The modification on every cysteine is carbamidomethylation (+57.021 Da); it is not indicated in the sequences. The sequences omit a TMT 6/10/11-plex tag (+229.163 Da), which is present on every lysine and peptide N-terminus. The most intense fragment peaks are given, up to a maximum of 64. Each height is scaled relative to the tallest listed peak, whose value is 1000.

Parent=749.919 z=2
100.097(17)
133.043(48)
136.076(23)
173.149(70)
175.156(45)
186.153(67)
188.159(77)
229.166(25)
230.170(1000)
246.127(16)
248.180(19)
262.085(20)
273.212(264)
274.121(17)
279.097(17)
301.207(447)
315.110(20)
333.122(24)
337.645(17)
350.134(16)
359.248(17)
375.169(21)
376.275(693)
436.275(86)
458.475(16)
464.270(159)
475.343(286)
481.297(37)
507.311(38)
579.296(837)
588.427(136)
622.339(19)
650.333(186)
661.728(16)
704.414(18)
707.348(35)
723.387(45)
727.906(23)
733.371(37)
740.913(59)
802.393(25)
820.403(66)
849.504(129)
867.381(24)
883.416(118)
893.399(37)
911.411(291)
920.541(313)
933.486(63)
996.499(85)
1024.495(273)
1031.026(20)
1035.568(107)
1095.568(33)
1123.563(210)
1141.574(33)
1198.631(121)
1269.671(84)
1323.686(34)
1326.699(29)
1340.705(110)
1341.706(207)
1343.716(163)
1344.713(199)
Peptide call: AYDATCLVK
How sure: 99%
Molecular formula: C61[13C]8H113N13[15N]2O19S
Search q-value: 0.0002
From protein: S-formylglutathione hydrolase (Esd, Q9R0P3)
Taxon: Mus musculus
Measured neutral mass: 1497.823 Da
Fragment assignments: {"133.043": "immonium C(cam)", "136.076": "immonium Y", "230.170": "cleaved tag", "246.127": "internal-CL-28", "262.085": "internal-TC", "273.212": "a1", "274.121": "internal-CL", "279.097": "internal-YD", "301.207": "b1", "315.110": "internal-ATC-18", "333.122": "internal-ATC", "350.134": "internal-YDA", "359.248": "y1-17", "375.169": "internal-TCL", "376.275": "y1", "436.275": "a2", "464.270": "b2", "475.343": "y2", "579.296": "b3", "588.427": "y3", "622.339": "a4", "650.333": "b4", "733.371": "b5-18", "740.913": "p-18^2+", "849.504": "y5", "883.416": "a6", "893.399": "b6-18", "911.411": "b6", "920.541": "y6", "996.499": "a7", "1024.495": "b7", "1035.568": "y7", "1095.568": "a8", "1123.563": "b8", "1198.631": "y8"}

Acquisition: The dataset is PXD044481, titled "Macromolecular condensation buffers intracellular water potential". Species sampled: Mus musculus. The sample: material: primary lung fibroblasts; tmt channels: control, hypoosmotic, hyperosmotic, low temperature, high temperature (duplicates) mixed in one run. Proteins were cut into peptides with trypsin. These are HCD spectra acquired on Q Exactive.